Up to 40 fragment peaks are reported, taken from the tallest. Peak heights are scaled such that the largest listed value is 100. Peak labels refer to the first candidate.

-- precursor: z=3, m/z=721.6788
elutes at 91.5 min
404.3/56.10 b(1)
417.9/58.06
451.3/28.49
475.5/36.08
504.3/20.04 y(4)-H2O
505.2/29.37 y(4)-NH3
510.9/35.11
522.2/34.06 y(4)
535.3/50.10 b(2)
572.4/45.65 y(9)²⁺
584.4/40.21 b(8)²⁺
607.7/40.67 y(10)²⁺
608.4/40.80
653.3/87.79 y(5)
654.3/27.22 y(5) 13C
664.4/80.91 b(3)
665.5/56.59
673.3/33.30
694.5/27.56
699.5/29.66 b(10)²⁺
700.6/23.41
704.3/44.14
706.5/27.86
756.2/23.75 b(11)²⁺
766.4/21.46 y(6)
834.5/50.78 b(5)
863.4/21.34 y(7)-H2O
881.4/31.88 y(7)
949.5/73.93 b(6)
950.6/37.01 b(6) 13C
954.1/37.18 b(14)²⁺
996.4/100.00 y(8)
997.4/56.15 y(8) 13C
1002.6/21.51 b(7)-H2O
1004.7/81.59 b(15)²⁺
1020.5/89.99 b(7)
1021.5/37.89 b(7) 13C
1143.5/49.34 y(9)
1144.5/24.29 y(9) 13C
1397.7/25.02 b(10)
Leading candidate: (+304.21)-VMEGLDAFDDLMQHTH 99%
Chemical formula: C87[13C]7H144N22[15N]2O30S2
Monoisotopic mass: 2162.0097 Da
Mass error: +2.2 ppm
Share of listed intensity explained: 76%
Cleavages seen: 13 of 15
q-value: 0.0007
Residues whose order the peaks leave open: G4-L5, Q13-H14

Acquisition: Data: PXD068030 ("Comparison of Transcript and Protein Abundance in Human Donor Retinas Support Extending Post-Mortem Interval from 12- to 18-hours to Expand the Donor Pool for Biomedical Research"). The analysed material came from Homo sapiens. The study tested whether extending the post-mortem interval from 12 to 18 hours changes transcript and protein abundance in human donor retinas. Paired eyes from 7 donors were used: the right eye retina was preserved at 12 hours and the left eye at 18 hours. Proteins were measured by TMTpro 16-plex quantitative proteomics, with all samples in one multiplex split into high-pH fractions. Experimental condition: material: retina (macular punch inferior to fovea); mixed in multiplex: post-mortem interval 12 h and 18 h, 7 donors; fraction: high pH fraction 23% acetonitrile. Protease: trypsin. The spectra come from Orbitrap Eclipse, and fragmentation was by CID. Low-resolution MS/MS; allow 0.5 m/z on fragment masses.